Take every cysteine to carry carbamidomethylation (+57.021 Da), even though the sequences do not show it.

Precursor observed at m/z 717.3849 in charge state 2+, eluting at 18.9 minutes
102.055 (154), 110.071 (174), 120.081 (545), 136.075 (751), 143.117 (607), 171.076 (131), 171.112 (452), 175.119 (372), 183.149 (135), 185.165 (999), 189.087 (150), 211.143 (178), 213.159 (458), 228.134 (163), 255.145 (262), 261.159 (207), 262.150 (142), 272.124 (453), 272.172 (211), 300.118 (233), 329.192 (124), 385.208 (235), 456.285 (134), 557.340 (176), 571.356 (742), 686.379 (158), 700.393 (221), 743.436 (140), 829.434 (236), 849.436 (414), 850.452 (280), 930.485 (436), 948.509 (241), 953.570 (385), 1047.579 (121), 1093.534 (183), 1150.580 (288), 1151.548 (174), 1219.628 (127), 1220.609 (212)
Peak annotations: y1 +R 175.119; y2 +S 262.150; y5 +PLV 571.356; y6 +E 700.393; y7 +E 829.434; y8 +T 930.485; y9 +Y 1093.534; y10 +G 1150.580; b2 +GI 171.112; y4-H2O 456.285; a2 143.117; imm E 102.055; imm Y 136.075
First choice: GILGYTEEPLVSR [99%]
PTMs: none; Formula: C64H104N16O21; Theoretical neutral mass: 1432.7562 Da; Mass error: -0.7 ppm; Measured neutral mass: 1432.755 Da

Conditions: Proteins were subjected to digestion with trypsin. Which instrument and fragmentation? Q Exactive and HCD.